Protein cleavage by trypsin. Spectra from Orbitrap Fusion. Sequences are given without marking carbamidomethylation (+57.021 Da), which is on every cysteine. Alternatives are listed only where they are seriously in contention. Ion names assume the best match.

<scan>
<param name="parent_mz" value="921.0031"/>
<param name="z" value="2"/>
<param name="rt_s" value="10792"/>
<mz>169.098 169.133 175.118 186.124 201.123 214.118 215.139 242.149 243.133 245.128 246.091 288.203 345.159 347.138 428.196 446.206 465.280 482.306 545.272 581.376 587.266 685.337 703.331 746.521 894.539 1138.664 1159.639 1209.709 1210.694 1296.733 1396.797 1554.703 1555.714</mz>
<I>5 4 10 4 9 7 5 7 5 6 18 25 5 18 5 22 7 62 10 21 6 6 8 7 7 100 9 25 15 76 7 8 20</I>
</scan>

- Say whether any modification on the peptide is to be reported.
  No, none.

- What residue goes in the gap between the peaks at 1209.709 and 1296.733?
  The step is 87.024; serine (S) has residue mass 87.032 and matches it.

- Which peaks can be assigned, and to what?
  y1 +R = 175.118 | y2 +L = 288.203 | y4 +PP = 482.306 | y5 +V = 581.376 | y8 +LAE = 894.539 | y10 +PF = 1138.664 | y11 +A = 1209.709 | y12 +S = 1296.733 | b2 +VT = 201.123 | b4 +MN = 446.206 | b5 +V = 545.272 | y4-NH3 = 465.280 | b4-H2O = 428.196 | b7-H2O = 685.337 | int. AP = 169.098 | int. NV-CO = 186.124 | int. NV = 214.118 | int. PF = 245.128 | int. MN = 246.091 | int. MNV = 345.159 | int. TMN = 347.138

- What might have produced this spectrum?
  - VTMNVSAPFLAEVPPLR [confident]

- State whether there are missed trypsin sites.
  No.

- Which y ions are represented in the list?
  y1, y2, y4, y5, y8, y10, y11 and y12.

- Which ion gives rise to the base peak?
  For m/z 1138.664, the assignment is y10: the last 10 residues (PFLAEVPPLR), charge 1+.